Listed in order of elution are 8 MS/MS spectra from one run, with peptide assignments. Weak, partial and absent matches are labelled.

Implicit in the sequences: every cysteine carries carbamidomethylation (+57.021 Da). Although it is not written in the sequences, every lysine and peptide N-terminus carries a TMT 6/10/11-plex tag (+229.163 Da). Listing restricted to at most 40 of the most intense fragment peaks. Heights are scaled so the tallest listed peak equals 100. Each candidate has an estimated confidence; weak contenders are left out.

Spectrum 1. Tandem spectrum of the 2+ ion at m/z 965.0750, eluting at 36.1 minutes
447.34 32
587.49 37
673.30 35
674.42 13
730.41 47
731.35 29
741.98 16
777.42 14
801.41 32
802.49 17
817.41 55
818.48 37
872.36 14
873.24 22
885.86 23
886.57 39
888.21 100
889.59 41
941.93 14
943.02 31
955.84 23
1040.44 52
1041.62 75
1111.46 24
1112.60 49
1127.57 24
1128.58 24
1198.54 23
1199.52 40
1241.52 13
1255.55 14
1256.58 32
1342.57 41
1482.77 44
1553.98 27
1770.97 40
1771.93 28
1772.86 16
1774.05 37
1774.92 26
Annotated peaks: none
Peptide: no peptide assigned

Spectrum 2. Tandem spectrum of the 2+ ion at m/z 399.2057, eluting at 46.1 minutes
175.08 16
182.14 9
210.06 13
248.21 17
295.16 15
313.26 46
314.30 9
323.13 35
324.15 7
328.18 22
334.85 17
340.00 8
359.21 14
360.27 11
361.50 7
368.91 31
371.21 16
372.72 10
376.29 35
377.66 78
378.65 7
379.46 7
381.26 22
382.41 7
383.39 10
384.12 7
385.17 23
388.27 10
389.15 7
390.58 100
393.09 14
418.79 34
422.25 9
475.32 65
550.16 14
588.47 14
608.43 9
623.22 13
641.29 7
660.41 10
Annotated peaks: none
Peptide: unassigned

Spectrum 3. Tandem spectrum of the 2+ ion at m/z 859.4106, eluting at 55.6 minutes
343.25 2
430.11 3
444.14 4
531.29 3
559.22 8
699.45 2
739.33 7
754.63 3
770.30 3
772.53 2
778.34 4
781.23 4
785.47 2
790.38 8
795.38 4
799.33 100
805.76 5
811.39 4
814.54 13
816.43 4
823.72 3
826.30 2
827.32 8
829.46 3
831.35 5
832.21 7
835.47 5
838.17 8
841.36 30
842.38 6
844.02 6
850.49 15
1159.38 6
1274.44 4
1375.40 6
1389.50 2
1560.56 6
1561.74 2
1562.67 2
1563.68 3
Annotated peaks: y_12 at 1274.44; y_13 +D at 1389.50; b_2 +VD at 444.14; b_3 +S at 531.29; a_7 at 827.32; p-18^2 at 850.49
Peptide: VDSLGGPCCSPSPR
Confidence: 45%

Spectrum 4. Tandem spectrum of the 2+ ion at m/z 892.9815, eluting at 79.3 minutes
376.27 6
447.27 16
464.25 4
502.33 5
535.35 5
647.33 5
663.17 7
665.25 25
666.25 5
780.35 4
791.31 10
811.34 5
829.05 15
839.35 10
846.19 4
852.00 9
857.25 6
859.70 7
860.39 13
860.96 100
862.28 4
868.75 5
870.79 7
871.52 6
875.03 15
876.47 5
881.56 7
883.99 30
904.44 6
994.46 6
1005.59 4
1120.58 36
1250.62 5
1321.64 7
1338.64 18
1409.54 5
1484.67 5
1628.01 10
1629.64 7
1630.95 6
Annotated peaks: none
Peptide: unknown

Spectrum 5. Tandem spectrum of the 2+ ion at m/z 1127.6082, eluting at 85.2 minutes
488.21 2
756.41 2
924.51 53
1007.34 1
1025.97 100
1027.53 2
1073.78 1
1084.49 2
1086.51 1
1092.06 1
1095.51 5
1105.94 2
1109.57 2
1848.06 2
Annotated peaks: none
Peptide: unassigned

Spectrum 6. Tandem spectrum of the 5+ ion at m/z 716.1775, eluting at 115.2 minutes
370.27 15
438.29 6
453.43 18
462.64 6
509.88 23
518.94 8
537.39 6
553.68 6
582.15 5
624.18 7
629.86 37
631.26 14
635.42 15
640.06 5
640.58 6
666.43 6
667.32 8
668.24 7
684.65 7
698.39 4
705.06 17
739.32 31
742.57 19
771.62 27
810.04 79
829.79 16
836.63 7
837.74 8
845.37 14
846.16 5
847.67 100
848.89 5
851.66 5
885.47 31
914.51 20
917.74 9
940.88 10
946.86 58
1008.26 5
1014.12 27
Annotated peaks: none
Peptide: unassigned

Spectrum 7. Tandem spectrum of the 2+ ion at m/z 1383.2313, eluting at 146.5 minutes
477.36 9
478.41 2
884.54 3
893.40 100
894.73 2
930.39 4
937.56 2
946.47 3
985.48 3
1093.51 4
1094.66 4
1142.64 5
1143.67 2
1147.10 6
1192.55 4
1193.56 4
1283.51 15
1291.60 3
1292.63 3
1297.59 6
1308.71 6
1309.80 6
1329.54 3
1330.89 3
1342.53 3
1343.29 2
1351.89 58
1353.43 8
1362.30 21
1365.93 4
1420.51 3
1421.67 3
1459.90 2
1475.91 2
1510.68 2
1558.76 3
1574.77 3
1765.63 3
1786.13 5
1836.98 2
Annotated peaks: none
Peptide: none found

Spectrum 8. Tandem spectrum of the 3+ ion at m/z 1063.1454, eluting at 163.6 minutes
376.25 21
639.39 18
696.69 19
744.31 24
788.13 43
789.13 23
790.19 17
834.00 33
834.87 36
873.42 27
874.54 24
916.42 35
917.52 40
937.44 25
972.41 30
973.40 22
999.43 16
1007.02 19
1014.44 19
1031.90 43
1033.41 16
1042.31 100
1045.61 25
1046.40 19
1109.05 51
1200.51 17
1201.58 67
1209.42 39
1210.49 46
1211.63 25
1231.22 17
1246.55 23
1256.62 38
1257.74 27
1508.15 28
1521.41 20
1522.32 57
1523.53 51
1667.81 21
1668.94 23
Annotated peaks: none
Peptide: not identified

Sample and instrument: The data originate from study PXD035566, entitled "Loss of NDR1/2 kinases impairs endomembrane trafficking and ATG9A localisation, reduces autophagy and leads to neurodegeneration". The analysed material came from Mus musculus. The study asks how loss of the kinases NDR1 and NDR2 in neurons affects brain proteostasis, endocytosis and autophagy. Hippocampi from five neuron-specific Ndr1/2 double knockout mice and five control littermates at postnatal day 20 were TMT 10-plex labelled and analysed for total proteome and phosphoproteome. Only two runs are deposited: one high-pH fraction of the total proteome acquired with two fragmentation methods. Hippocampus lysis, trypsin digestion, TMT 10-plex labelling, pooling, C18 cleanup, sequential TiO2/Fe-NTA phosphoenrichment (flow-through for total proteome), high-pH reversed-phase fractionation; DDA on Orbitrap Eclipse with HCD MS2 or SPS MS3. The sample: strain: C57BL/6J background; material: hippocampus; time: postnatal day 20; extract: total proteome (phospho-enrichment flow-through), high-pH reversed-phase fraction; tmt mix: 5 control and 5 Ndr1/2 double knockout hippocampi; fraction: high-pH fraction 4. Enzymatic digestion was performed using trypsin. Spectra were acquired by CID fragmentation; the instrument was Orbitrap Eclipse. MS2 resolution: low (0.5 m/z tolerance).